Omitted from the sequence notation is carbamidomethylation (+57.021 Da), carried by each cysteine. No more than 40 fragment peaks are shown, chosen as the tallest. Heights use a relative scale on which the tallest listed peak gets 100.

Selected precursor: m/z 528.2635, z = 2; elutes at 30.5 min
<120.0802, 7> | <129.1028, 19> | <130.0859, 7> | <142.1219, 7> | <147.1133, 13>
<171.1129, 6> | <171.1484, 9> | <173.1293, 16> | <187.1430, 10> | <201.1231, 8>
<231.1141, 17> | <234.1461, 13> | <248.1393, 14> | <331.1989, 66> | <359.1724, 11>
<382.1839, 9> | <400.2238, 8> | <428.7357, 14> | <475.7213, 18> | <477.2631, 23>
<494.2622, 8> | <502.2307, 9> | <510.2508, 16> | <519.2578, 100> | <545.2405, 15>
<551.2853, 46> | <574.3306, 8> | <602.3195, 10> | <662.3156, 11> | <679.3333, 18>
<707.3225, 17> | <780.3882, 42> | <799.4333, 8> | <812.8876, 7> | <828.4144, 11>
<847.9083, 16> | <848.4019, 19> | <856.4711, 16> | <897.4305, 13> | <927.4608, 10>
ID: QFTQGYPSK
How sure: 0.99
Alternative assignments: -
Modifications: none | Error: +3.9 ppm | Matched intensity: 59% | Bond coverage: 7 of 8 | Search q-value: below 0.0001 | Order not shown by the fragments: T3-Q4
Peak annotations:
ion	m/z
parent-H2O^2	519.2578
y3	331.1989
y5	551.2853
y7	780.3882
y1-H2O	129.1028
b6-H2O	707.3225
b5-NH3	545.2405
a2	248.1393
y2	234.1461
y1	147.1133
y6-NH3	662.3156
b3-H2O	359.1724
y8	927.4608
y7-NH3^2	382.1839
y4	494.2622
y1-NH3	130.0859
immonium F	120.0802

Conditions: The proteins had been digested by trypsin. Spectra were recorded on Orbitrap Fusion Lumos using HCD fragmentation.